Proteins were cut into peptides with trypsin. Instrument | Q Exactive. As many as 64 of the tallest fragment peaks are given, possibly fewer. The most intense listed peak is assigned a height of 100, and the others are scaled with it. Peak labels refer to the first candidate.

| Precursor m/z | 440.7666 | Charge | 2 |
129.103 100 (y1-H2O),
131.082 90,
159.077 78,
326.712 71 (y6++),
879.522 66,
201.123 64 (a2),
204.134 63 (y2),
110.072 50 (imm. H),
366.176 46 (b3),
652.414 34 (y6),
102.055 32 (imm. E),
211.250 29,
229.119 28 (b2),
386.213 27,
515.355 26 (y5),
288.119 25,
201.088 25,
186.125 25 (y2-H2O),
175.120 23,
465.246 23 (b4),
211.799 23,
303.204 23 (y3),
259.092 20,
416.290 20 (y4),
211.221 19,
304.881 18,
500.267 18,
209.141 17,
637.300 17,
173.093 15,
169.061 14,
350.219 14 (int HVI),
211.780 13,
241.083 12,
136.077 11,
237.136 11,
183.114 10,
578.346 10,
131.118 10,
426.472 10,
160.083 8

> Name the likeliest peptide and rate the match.
VEHVIVGK (firm)

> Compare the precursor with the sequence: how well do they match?
With a calculated m/z of 440.7662, the error comes to +1.0 ppm.

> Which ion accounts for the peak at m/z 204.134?
Assignment for m/z 204.134: y2, i.e. the last 2 residues (GK), charge 1+.

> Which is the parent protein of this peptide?
tRNA uridine(34) hydroxylase (trhO, O31457), residues 239 to 246.